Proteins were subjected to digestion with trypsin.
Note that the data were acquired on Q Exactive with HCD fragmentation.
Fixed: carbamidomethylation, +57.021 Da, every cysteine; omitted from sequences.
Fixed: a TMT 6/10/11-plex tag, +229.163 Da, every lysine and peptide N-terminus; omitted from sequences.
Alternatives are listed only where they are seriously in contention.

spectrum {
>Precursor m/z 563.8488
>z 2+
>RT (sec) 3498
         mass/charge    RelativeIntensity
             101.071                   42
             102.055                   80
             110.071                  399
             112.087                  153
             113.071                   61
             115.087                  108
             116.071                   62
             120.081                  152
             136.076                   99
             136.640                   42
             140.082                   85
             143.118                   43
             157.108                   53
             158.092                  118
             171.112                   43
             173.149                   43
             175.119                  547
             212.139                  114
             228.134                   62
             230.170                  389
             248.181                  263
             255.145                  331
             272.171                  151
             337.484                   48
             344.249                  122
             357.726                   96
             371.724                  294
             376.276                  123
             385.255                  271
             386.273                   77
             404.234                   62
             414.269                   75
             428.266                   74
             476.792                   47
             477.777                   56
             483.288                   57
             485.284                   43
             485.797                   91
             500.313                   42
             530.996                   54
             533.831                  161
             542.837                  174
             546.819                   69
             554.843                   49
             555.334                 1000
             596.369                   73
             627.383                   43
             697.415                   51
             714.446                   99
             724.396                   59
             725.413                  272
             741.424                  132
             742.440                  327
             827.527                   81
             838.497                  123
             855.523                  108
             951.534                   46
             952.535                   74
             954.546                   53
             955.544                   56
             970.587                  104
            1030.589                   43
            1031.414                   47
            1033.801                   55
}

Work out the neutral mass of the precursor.
1125.683 Da, obtained as 2 × (m/z − 1.00728).

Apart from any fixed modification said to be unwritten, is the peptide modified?
Nope.

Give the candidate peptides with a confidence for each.
RNLELPR
Reliability: confident, 98%

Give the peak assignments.
precursor-NH3^2 (555.334) | y1 (175.119) | tag ion (230.170) | y2-NH3 (255.145) | b4 (742.440) | b4^2 (371.724) | b4-NH3 (725.413) | y3 (385.255) | imm. R-NH3 (112.087) | y2 (272.171) | y6 (741.424) | b5-NH3 (838.497) | y1-NH3 (158.092) | b5 (855.523) | a4 (714.446) | a5 (827.527) | imm. E (102.055) | b1 (386.273) | b5^2 (428.266) | b3-NH3 (596.369) | NL internal (228.134) | y6-NH3 (724.396) | b2-NH3 (483.288) | y1-H2O (157.108) | precursor-H2O^2 (554.843) | b6^2 (476.792) | y5 (627.383) | b2 (500.313)

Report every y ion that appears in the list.
y1, y2, y3, y5 and y6.